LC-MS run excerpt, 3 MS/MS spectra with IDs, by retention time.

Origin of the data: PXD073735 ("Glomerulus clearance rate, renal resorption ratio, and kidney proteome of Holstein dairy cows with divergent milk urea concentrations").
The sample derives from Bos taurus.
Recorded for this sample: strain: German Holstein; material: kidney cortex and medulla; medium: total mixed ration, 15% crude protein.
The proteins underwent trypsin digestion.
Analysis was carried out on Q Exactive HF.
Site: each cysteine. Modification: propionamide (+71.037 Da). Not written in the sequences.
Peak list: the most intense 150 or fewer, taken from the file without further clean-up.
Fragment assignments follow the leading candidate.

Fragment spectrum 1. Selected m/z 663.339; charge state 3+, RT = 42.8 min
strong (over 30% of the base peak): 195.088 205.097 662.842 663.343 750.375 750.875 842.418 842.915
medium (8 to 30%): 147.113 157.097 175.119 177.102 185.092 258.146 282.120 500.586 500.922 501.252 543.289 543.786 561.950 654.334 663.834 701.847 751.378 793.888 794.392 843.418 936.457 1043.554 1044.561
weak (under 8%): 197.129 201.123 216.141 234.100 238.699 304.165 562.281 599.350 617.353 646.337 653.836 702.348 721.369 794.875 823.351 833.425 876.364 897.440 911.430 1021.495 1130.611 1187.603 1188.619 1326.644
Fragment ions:
y1	175.12
y10^2	543.29
y13^2	701.85
y14^2	750.38
y15^2	793.89
y16^2	842.42
y16^3	561.95
b2	205.10
b3	304.17
a2	177.10
internal PS-CO	157.10
internal PS	185.09
internal VP	197.13
internal SL	201.12
y10^2 M+1	543.79
y16^3 M+1	562.28
y13^2 M+1	702.35
y14^2 M+1	750.88
y14^2 M+2	751.38
y15^2 M+1	794.39
y16^2 M+1	842.92
y16^2 M+2	843.42
Call: GFVPSPTSEPGGRESLVDR at M+1 (90%)
Monoisotopic mass: 1985.9807 Da | Residues the ladder does not order: G1-F2, T7-E9, P10-D18

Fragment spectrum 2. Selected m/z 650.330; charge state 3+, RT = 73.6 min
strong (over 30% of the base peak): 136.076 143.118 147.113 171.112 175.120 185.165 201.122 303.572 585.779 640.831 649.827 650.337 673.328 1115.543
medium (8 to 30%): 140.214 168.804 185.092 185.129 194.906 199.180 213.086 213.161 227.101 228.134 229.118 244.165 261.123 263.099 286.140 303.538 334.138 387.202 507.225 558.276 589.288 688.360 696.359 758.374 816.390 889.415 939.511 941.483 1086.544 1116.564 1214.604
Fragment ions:
y1	175.12
y8	941.48
y9	1115.54
y9^2	558.28
y10	1214.60
y11^2	673.33
y13^2	758.37
y15^2	889.42
b2	171.11
a2	143.12
internal DAV	286.14
internal FDA	334.14
Call: AVFDAVMVCTGHFLNPR at M+1 (85%)
Monoisotopic mass: 1946.9495 Da | Residues the ladder does not order: A1-V2, F3-D4, A5-V6, T10-P16

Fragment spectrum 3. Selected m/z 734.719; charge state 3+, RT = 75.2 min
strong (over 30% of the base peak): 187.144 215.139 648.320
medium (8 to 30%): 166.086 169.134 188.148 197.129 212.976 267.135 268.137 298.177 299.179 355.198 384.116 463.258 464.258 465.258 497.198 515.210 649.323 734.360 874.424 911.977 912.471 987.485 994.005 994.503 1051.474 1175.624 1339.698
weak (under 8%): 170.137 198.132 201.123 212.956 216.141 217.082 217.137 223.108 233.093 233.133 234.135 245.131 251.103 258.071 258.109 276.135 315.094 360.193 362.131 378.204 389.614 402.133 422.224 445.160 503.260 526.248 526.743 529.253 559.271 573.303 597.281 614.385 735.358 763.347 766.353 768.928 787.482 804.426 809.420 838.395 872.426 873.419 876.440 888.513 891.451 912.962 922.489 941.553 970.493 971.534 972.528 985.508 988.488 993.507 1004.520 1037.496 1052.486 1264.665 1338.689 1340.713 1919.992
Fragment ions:
y4	422.22
y5^2	276.14
y6	648.32
y7	763.35
y8	876.44
y9	1004.52
y11	1264.67
y17^2	911.98
y18^2	993.51
b2	215.14
b3	378.20
b7	766.35
y5-H2O^2	267.14
y9-NH3	987.49
b2-H2O	197.13
b3-H2O	360.19
a2	187.14
internal SE	217.08
internal YS-CO	223.11
internal YS-H2O	233.09
internal YS	251.10
internal PEK	355.20
a2 M+1	188.15
b2 M+1	216.14
y6 M+1	649.32
y17^2 M+1	912.47
y9-NH3 M+1	988.49
y18^2 M+1	994.01
y18^2 M+2	994.50
Call: TLYSEATGLFIKLDPEKSST at M+2 (99%)
Monoisotopic mass: 2199.1311 Da | Residues the ladder does not order: T1-L2, S4-T7, G8-L9, F10-I11, K17-T20